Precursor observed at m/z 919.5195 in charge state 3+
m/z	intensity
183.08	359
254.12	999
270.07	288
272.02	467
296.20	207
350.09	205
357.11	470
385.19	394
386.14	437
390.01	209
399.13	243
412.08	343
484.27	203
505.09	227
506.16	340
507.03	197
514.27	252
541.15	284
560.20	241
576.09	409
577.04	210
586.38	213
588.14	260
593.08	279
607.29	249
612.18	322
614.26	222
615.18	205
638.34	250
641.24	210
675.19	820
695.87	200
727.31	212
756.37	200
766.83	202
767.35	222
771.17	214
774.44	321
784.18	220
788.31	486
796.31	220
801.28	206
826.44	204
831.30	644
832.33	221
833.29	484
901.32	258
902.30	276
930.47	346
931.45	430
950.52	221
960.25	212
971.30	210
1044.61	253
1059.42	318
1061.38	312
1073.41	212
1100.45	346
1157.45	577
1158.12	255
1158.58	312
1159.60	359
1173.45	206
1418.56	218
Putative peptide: LSAIPEYDAVIIGSGIGGLVTATQLVAK, probability 0.90
Elemental formula: C125H210N30O39
Precursor mass error: -0.2 ppm
Organism: Trichodesmium erythraeum
Ion assignments: 183.08 (b2-H2O), 254.12 (b3-H2O), 272.02 (b3), 385.19 (b4), 412.08 (y4-H2O), 541.15 (y5-NH3), 593.08 (b6-H2O), 641.24 (y6-H2O), 727.31 (y16-H2O++), 756.37 (b7-H2O), 774.44 (b7), 831.30 (y8), 832.33 (y8 13C), 930.47 (y9), 960.25 (b9), 1059.42 (b10), 1073.41 (y22++), 1100.45 (y11), 1157.45 (y12)

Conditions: This one is from Trichodesmium erythraeum IMS101. Sample conditions: strain: IMS101. Enzyme used for proteolysis: trypsin. Measured on Orbitrap Fusion. MS2 resolution: low (0.5 m/z tolerance).